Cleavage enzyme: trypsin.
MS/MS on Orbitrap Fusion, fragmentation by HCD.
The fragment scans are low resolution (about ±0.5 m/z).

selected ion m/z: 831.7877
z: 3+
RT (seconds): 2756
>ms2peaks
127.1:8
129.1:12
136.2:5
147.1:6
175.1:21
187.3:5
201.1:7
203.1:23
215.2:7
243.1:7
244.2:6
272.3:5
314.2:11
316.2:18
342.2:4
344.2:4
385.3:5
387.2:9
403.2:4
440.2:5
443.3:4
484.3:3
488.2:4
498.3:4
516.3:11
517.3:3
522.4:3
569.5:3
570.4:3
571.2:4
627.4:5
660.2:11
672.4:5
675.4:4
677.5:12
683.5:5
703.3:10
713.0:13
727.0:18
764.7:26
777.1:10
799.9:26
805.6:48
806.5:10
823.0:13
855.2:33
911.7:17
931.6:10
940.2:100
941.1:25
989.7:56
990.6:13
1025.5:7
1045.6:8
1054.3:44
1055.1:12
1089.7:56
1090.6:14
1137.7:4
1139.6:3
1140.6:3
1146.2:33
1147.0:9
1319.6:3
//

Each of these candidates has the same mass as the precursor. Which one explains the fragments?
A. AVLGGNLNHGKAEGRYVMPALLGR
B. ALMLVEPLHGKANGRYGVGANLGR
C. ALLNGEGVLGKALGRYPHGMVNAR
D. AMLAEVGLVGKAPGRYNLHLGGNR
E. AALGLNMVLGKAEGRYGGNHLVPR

D, peptide AMLAEVGLVGKAPGRYNLHLGGNR. The b and y ion matches total 2 for A, 4 for B, 4 for C, 23 for D and 14 for E.

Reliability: almost certain, 99%
What each peak is:
136.2 → immonium Y
175.1 → y1
203.1 → b2
316.2 → b3
387.2 → b4
403.2 → y4
488.2 → a5
516.3 → y5 or b5
522.4 → y9++
660.2 → y19+++ or b19+++
672.4 → b7
677.5 → y12++
703.3 → y20+++
713.0 → y13++
727.0 → y21+++
764.7 → y22+++
777.1 → y14++
805.6 → y15++
855.2 → y16++
911.7 → y17++
940.2 → y18++
989.7 → y19++ or b19++
1025.5 → y9-H2O
1054.3 → y20++
1089.7 → y21++
1140.6 → b12
1146.2 → y22++